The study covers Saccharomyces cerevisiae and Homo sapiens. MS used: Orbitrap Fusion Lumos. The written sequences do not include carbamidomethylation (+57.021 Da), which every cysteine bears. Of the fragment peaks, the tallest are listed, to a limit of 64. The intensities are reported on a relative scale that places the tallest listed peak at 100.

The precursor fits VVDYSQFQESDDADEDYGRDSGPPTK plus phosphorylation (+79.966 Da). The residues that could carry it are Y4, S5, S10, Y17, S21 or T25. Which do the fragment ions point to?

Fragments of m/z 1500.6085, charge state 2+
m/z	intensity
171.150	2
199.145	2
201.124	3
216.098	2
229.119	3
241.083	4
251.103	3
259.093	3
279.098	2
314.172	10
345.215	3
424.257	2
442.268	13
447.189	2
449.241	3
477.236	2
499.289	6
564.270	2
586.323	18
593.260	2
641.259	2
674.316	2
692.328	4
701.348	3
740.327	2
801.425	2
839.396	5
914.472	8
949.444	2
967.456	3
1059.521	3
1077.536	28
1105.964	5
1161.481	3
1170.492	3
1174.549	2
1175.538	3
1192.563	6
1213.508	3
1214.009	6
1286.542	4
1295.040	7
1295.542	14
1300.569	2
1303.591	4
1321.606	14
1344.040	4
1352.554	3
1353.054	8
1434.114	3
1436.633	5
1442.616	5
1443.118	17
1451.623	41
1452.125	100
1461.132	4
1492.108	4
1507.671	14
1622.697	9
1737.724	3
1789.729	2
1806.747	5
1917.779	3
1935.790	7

Modification at S10 explains b6+ at 692.328, b7+ at 839.396 and b8+ at 967.456; modification at S5 does not. It is S10, and not Y4, that fits b6+ at 692.328, b7+ at 839.396 and b8+ at 967.456. What is seen for y10+ at 1077.536, y12+ at 1321.606 and y14+ at 1507.671 fits S10 and does not fit Y17. S10 is the site: VVDYSQFQES[Phospho]DDADEDYGRDSGPPTK.

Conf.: 99%
Identified fragments: a2+ 171.150 | b2+ 199.145 | internal-SQ 216.098 | internal-YS 251.103 | internal-DY 279.098 | b3+ 314.172 | y3+ 345.215 | y4-H2O+ 424.257 | y4+ 442.268 | a4+ 449.241 | b4+ 477.236 | y5+ 499.289 | b5+ 564.270 | y6+ 586.323 | b6-H2O+ 674.316 | b6+ 692.328 | y7+ 701.348 | b7+ 839.396 | y9+ 914.472 | b8-H2O+ 949.444 | b8+ 967.456 | y10-H2O+ 1059.521 | y10+ 1077.536 | y20-H3PO4++ 1105.964 | y11-H2O+ 1174.549 | y11-NH3+ 1175.538 | y11+ 1192.563 | y22-H3PO4++ 1213.508 | y22-H3PO4++ M+1 1214.009 | y23-H3PO4++ 1295.040 | y23-H3PO4++ M+1 1295.542 | y12-H2O+ 1303.591 | y12+ 1321.606 | y23++ 1344.040 | y24-H3PO4++ 1352.554 | y24-H3PO4++ M+1 1353.054 | y13+ 1436.633 | prec-H3PO4++ 1451.623 | prec-H3PO4++ M+1 1452.125 | prec-NH3++ 1492.108 | y14+ 1507.671 | y15+ 1622.697 | y16+ 1737.724 | y17-H3PO4+ 1806.747 | y18-H3PO4+ 1935.790